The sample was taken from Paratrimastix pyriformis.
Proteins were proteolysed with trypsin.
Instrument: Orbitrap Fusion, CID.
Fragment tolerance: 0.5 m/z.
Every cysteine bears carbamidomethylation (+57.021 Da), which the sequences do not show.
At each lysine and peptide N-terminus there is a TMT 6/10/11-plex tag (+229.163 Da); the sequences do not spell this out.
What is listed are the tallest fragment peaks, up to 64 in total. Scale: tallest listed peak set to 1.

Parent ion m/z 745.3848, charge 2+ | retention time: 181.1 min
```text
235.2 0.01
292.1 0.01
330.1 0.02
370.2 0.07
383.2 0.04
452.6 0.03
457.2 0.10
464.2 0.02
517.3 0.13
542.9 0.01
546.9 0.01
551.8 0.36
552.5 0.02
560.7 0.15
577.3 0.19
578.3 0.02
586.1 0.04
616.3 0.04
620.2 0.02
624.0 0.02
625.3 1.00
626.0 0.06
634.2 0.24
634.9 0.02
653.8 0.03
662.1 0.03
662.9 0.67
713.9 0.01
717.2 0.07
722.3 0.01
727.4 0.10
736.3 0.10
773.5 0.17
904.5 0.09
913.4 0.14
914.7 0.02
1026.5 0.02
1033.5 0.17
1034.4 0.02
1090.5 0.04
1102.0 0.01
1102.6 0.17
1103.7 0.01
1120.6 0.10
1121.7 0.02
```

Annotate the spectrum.
577.3 = b3 | 1033.5 = b7 | 773.5 = b5 | 1102.6 = b8-H2O | 913.4 = y8 | 736.3 = parent-H2O 2+ | 457.2 = y4 | 1120.6 = b8 | 904.5 = b6 | 717.2 = y6 | 370.2 = y3 | 586.1 = y5 | 464.2 = b2 | 1026.5 = y9 | 1034.4 = b7 isotope | 578.3 = b3 isotope | 1121.7 = b8 isotope | 1103.7 = b8-H2O isotope

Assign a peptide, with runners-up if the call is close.
1. AYLPVMESFGF (prob. 99%)

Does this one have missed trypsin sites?
No missed sites.

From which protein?
Elongation factor 2 (PAPYR_8680, A0ABQ8UCI6), residues 830 to 840 (not unique: other genes encoding it, 1).